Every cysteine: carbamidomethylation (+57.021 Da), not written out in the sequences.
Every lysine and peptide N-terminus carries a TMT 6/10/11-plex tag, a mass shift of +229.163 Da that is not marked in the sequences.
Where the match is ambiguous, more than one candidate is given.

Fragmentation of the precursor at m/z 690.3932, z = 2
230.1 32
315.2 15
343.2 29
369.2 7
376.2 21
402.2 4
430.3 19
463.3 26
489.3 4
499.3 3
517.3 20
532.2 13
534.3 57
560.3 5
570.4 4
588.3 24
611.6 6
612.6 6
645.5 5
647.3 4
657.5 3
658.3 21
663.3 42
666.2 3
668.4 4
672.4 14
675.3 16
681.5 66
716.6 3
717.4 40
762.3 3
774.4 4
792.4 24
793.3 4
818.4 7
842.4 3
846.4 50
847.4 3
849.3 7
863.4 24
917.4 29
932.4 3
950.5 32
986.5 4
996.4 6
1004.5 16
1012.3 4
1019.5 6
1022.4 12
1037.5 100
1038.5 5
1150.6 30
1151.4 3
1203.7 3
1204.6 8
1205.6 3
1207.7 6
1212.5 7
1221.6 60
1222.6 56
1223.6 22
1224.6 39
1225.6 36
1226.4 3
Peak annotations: y1 +K (376.2), y2 +S (463.3), y3 +A (534.3), y4 +E (663.3), y5 +E (792.4), y6 +A (863.4), y7 +S (950.5), y8 +S (1037.5), b1 +L (343.2), b2 +S (430.3), b3 +S (517.3), b4 +A (588.3), b5 +E (717.4), b6 +E (846.4), b7 +A (917.4), b8 +S (1004.5), y4-H2O (645.5), y5-H2O (774.4), y7-H2O (932.4), y8-H2O (1019.5), b3-H2O (499.3), b4-H2O (570.4), b8-H2O (986.5), a1 (315.2), a2 (402.2), a3 (489.3), a4 (560.3), a6 (818.4), precursor-H2O(2+) (681.5), y5 iso1 (793.3), b6 iso1 (847.4), y8 iso1 (1038.5)
Proposed sequence: LSSAEEASK
Probability correct: 0.99
PTMs: only the fixed ones
Precursor mass error: +0.6 ppm
Intensity explained: 61%
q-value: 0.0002
Source protein: Protein FRA10AC1 (FRA10AC1, Q70Z53)
Protein positions: 250-258

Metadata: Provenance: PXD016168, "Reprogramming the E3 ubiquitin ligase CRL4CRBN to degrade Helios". The sample was prepared from Homo sapiens. Sample conditions: run type: fraction series; strain: Jurkat; material: cells; health: T-cell acute lymphoblastic leukemia cell line; time: 4 hours; tmt channels: vehicle (DMSO) x3, ALV1 1 µM, ALV2 1 µM; fraction: 5. Protein cleavage by trypsin. How were the spectra acquired? On Orbitrap Fusion Lumos, using CID. Fragment tolerance: 0.5 m/z.